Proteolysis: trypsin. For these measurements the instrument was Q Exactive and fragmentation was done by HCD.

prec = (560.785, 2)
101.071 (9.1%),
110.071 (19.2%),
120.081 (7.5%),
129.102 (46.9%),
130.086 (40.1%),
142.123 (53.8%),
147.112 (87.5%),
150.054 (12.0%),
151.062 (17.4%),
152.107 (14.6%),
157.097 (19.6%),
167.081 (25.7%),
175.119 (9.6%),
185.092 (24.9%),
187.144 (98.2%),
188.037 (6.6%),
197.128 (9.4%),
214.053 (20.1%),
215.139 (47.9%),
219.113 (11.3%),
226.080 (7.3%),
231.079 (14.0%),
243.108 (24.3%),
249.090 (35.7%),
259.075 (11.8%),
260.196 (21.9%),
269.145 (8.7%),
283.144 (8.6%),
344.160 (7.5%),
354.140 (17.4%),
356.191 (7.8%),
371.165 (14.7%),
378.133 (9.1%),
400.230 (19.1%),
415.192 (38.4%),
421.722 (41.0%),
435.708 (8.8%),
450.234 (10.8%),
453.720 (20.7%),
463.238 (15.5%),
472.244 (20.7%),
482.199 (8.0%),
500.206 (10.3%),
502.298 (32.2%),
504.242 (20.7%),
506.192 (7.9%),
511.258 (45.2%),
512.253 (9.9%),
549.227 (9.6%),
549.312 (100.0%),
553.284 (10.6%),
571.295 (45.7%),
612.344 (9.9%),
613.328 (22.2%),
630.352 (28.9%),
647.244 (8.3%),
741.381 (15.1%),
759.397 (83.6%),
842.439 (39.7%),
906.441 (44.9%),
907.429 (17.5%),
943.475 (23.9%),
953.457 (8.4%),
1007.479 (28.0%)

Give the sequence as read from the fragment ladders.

From precursor m/z 560.785 and charge 2+, the neutral mass comes to 1119.555 Da.

y ions: C-terminus first, starting mass water plus a proton (19.018):
y1 147.112: +128.094 = K
y2 260.196: +113.084 = L/I
y4 502.298: +242.102 = a gap, perhaps N + Q
y5 630.352: +128.054 = Q
y6 759.397: +129.045 = E
y7 906.441: +147.044 = M(+15.99)
y8 1007.479: +101.038 = T
Remainder from the last y ion to MH+: 113.08 = L/I

Putting the steps together: LTM[Oxidation]EQ{242.102}LK. This is not a full sequence. Any L could be I.

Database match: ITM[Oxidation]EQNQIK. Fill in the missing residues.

Gap 242.102 -> NQ (242.102)
Calculated mass 1119.559 Da; observed 1119.555 Da.

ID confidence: secure, 99%
Assigned peaks: 101.071 = immonium Q, 129.102 = y1-H2O, 130.086 = y1-NH3, 147.112 = y1, 187.144 = a2, 197.128 = b2-H2O, 215.139 = b2, 260.196 = y2, 344.160 = b3-H2O, 356.191 = internal-NQI, 371.165 = internal-QNQ, 378.133 = internal-TM[Oxidation]E, 421.722 = y7-CH4SO 2+, 453.720 = y7 2+, 472.244 = y8-CH4SO 2+, 500.206 = internal-EQNQ, 502.298 = y4, 504.242 = y8 2+, 506.192 = internal-TM[Oxidation]EQ, 613.328 = y5-NH3, 630.352 = y5, 741.381 = y6-H2O, 759.397 = y6, 842.439 = y7-CH4SO, 906.441 = y7, 1007.479 = y8